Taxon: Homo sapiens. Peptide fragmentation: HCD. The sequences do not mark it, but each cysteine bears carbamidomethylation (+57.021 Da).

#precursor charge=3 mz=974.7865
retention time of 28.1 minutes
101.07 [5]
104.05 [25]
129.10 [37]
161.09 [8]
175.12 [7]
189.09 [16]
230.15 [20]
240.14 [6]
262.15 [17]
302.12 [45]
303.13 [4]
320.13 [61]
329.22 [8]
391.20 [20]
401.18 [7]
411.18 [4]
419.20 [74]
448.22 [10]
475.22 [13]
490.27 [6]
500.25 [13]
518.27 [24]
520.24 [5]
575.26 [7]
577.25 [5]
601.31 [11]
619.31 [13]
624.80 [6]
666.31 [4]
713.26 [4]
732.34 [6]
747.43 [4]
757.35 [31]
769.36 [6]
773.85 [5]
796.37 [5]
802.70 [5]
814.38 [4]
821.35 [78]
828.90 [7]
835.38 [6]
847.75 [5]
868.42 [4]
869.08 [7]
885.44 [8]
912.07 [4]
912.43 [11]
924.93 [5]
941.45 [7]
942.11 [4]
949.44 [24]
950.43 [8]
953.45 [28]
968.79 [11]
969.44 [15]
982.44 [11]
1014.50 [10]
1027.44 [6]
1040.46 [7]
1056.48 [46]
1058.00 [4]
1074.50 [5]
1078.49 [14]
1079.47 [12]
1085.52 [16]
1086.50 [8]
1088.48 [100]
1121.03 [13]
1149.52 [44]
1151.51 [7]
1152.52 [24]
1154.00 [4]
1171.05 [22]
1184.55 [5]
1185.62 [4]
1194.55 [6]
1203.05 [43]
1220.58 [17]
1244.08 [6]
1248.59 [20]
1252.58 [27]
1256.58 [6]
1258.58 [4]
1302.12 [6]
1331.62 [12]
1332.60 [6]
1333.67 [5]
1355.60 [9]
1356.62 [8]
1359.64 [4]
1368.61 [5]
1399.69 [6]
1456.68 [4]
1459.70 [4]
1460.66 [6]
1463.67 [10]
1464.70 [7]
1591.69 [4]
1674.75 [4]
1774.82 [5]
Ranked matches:
* TSMVVTKPDDQEQSQVAEKPM(ox)EGESR (99%)
Modified residues: oxidation on M21; Monoisotopic mass: 2921.3383 Da; Precursor error: -0.2 ppm; Matched intensity: 79%; From protein: Inter-alpha-trypsin inhibitor heavy chain H4 (ITIH4, Q14624); Taxon: Homo sapiens; Measured neutral mass: 2921.338 Da; Residues whose order the peaks leave open: T1-S2, P8-D9, Q11-E12, P20-M21, G23-E24
Peak labels:
- imm Q, 101.07
- imm M, 104.05
- a2, 161.09
- y1, 175.12
- b2, 189.09
- int(TK), 230.15
- y2, 262.15
- b3-18, 302.12
- b3, 320.13
- int(VTK), 329.22
- a4, 391.20
- b4-18, 401.18
- y7^2, 411.18
- b4, 419.20
- y4, 448.22
- y8^2, 475.22
- a5, 490.27
- b5-18, 500.25
- b5, 518.27
- y10^2, 575.26
- y5, 577.25
- b6-18, 601.31
- b6, 619.31
- y11^2, 624.80
- b12^2, 666.31
- y13^2, 732.34
- y7-64, 757.35
- b14^2, 773.85
- y14^2, 796.37
- y7, 821.35
- y8-64, 885.44
- y16^2, 924.93
- y8, 949.44
- y17-64^2, 950.43
- precursor-64^3, 953.45
- precursor-18^3, 968.79
- y17^2, 982.44
- y19-64^2, 1056.48
- y9, 1078.49
- y19-18^2, 1079.47
- y10-64, 1085.52
- y19^2, 1088.48
- y10, 1149.52
- y20^2, 1152.52
- y21-64^2, 1171.05
- b11-18, 1184.55
- y21-17^2, 1194.55
- y21^2, 1203.05
- y22-64^2, 1220.58
- y22-17^2, 1244.08
- y11, 1248.59
- y22^2, 1252.58
- y23^2, 1302.12
- b12, 1331.62
- y12-17, 1359.64
- y13-64, 1399.69
- y13, 1463.67
- b15, 1674.75